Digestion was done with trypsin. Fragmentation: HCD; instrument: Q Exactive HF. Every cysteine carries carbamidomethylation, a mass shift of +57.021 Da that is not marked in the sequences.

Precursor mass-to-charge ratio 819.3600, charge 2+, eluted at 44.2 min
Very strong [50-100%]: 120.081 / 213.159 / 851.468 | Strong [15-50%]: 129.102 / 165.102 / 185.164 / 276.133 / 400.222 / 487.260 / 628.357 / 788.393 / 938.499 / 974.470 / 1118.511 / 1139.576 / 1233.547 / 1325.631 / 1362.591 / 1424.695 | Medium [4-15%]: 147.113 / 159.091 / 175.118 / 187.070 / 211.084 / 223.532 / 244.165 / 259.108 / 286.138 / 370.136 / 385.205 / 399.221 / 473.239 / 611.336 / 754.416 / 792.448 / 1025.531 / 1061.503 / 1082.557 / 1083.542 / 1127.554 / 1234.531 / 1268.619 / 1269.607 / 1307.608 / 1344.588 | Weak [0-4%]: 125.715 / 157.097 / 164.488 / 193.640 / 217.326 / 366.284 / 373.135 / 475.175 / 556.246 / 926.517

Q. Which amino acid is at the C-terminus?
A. Lysine (K)

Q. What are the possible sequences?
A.
1. FQEDGSWCPMRPK | 0.99

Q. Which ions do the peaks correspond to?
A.
ion	m/z
imm F	120.081
y_5+	628.357
y_11+	1362.591
b_2+	276.133
y_10+	1233.547
y_6+	788.393
y_9+	1118.511
y_7+	974.470
y_1-H2O+	129.102
y_2+	244.165
b_2-NH3+	259.108
y_1+	147.113
y_8+	1061.503
y_11-H2O+	1344.588
imm W	159.091
y_5-NH3+	611.336
int(QED)	373.135
Probable co-eluting peptide: VLVGEGGSSPGPLSPQR/2 at m/z 818.93, with y_1+ 175.118, b_2+ 213.159, y_4+ 487.260, y_7+ 754.416, y_8+ 851.468, y_9+ 938.499, y_10+ 1025.531, y_11+ 1082.557, y_12+ 1139.576, y_13+ 1268.619